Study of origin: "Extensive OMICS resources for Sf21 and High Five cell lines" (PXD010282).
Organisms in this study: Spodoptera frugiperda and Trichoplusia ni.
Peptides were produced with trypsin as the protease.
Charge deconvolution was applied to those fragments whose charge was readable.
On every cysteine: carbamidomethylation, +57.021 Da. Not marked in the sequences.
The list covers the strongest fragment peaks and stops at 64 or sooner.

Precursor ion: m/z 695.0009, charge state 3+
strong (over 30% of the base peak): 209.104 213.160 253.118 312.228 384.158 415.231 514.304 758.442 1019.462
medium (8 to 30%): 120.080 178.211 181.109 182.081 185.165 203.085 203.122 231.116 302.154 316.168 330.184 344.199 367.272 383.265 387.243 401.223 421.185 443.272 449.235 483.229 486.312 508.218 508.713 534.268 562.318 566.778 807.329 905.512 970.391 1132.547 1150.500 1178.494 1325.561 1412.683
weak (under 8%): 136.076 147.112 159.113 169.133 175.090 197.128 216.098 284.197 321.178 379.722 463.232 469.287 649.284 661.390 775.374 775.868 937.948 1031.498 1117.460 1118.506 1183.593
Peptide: HAPDIHNDDYFPVLGASSK
Certainty: very strong, 99%
Mods: none
Intensity explained: 35%
Cleavages seen: 13 of 18
From protein: Protein CDV3 homolog (LOC113504094, A0A7E5WMP0)
Location: 158-176
Species: Trichoplusia ni
Order not fixed by the main ion series: H1-A2, P3-D4, N7-D8, G15-A16
Interpreted peaks: [(147.11, "y1 +K"), (321.18, "y3 +SS"), (449.24, "y5 +GA"), (562.32, "y6 +L"), (661.39, "y7 +V"), (758.44, "y8 +P"), (379.72, "y8^2"), (905.51, "y9 +F"), (1183.59, "y11 +DY"), (1412.68, "y13 +ND"), (775.37, "y14^2 +H"), (937.95, "y17^2 +PDI"), (209.10, "b2 +HA"), (421.19, "b4 +PD"), (534.27, "b5 +I"), (508.22, "b9^2"), (1178.49, "b10 +Y"), (1325.56, "b11 +F"), (181.11, "a2"), (1150.50, "a10"), (216.10, "internal GAS"), (344.20, "internal FPV"), (463.23, "internal PDIH"), (120.08, "Imm-F"), (136.08, "Imm-Y"), (775.87, "y14^2 M+1")]